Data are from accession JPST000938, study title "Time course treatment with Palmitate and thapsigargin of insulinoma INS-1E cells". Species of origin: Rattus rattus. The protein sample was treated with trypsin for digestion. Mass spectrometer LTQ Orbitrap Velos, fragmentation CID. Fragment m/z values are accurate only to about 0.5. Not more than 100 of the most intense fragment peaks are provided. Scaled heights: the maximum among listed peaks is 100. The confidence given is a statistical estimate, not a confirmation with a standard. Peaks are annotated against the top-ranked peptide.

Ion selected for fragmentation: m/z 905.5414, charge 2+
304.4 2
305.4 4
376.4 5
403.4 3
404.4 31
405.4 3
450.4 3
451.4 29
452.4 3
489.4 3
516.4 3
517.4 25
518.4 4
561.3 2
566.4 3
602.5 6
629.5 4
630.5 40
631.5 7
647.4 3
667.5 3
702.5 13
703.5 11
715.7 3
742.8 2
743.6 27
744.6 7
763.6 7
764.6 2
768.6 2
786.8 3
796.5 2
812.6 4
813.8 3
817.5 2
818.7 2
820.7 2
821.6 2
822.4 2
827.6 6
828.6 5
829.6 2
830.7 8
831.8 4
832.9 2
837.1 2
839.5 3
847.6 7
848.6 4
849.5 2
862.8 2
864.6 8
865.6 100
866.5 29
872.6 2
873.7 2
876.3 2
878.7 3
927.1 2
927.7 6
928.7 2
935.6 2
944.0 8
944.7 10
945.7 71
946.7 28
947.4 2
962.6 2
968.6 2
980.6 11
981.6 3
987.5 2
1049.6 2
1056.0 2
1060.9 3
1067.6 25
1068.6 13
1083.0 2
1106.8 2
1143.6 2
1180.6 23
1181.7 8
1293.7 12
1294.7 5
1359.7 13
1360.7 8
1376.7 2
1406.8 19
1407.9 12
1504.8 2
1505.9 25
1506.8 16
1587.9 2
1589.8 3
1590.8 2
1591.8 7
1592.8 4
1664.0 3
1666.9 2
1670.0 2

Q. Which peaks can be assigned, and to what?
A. 451.4 y1+, 566.4 y2+, 667.5 y3+, 865.6 y5+, 980.6 y6+, 1067.6 y7+, 1180.6 y8+, 1293.7 y9+, 647.4 y9++, 1406.8 y10+, 404.4 b1+, 517.4 b2+, 630.5 b3+, 743.6 b4+, 830.7 b5+, 945.7 b6+, 1359.7 b10+, 847.6 y5-H2O+, 962.6 y6-H2O+, 1049.6 y7-H2O+, 812.6 b5-H2O+, 927.7 b6-H2O+, 376.4 a1+, 489.4 a2+, 602.5 a3+, 715.7 a4+, 405.4 b1+ iso1, 452.4 y1+ iso1, 518.4 b2+ iso1, 631.5 b3+ iso1, 744.6 b4+ iso1, 813.8 b5-H2O+ iso1, 831.8 b5+ iso1, 866.5 y5+ iso1, 928.7 b6-H2O+ iso1, 946.7 b6+ iso1, 981.6 y6+ iso1, 1068.6 y7+ iso1, 1181.7 y8+ iso1, 1294.7 y9+ iso1, 1360.7 b10+ iso1, 1407.9 y10+ iso1

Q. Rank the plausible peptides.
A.
* (itraq8)-VLLISDPTTDK(itraq8) | 99%

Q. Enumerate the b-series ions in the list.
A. b1, b2, b3, b4, b5, b6 and b10.

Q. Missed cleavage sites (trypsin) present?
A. It has none.

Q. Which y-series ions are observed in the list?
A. y1, y2, y3, y5, y6, y7, y8, y9 and y10.

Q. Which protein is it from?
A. Insulin-degrading enzyme (Ide, P35559, Rattus norvegicus), residues 75 to 85.